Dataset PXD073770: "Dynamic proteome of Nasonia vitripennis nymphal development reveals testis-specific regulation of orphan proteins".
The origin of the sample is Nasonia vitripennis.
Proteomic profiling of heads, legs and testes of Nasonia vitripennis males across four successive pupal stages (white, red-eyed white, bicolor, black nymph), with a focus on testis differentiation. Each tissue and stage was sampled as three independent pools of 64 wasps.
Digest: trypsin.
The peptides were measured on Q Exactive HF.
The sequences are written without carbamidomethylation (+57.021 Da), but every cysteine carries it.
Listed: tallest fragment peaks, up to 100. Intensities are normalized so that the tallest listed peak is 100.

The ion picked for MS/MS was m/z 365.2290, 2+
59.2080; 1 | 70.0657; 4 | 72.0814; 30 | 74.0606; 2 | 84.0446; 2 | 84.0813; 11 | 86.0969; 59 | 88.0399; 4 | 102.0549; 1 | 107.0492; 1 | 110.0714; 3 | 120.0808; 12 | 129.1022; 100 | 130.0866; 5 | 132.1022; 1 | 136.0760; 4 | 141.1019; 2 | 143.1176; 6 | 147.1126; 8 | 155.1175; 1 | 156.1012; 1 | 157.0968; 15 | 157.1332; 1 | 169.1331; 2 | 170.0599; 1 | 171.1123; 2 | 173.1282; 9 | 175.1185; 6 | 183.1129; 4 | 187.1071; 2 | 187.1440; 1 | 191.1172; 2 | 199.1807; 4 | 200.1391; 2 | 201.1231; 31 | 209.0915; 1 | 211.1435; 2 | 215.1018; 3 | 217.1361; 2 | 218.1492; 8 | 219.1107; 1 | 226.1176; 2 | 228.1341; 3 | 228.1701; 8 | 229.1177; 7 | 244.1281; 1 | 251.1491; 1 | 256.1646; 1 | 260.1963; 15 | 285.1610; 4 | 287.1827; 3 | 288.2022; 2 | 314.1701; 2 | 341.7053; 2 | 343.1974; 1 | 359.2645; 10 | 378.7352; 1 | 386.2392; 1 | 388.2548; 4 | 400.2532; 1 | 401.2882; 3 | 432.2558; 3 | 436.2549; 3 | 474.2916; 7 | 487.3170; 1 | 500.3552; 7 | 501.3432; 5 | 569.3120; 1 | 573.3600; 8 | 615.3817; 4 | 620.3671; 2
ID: GVVDVKL
Confidence in the match: 0.70
Observed mass: 728.443 Da
Labelled peaks: [(72.0814, "immonium V"), (84.0813, "immonium K-NH3"), (86.0969, "immonium L/I"), (88.0399, "immonium D"), (129.1022, "a2"), (132.1022, "y1"), (157.0968, "b2"), (187.1071, "internal-VD-CO"), (215.1018, "internal-VD"), (228.1701, "a3"), (256.1646, "b3"), (260.1963, "y2"), (287.1827, "y5^2"), (314.1701, "internal-VVD"), (343.1974, "internal-DVK"), (359.2645, "y3"), (474.2916, "y4"), (573.3600, "y5")]